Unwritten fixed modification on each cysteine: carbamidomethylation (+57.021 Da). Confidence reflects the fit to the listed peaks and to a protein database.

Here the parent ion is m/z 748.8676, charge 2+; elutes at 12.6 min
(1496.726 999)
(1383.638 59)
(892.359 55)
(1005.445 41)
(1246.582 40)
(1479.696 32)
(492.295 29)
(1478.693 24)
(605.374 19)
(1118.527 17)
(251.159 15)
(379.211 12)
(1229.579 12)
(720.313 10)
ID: LHQLLGDEEGEEK, confident, 99%
Formula: C63H101N17O25
Calculated mass: 1495.7155 Da
Precursor mass error: +3.5 ppm
Explained intensity: 95%
Backbone bonds with an ion: 6 of 12
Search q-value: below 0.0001
Order taken from the database: G6-D7, E8-K13
Identified fragments:
379.21,b3
492.30,b4
605.37,b5
720.31,y6
892.36,y8
1005.45,y9
1118.53,y10
1229.58,y11-NH3
1246.58,y11
1383.64,y12
1496.73,precursor

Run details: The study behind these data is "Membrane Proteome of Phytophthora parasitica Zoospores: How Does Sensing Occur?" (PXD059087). Sample organism: Phytophthora nicotianae. Recorded for this sample: material: zoospore flagella membrane fraction; time: zoospore stage; medium: V8 liquid medium, then 2% water agar for 7 days, zoospores released in water; extract: membrane-enriched (Mem-PER), SDS-PAGE gel band in-gel tryptic digest. The protein sample was treated with trypsin for digestion. Measured on timsTOF Pro.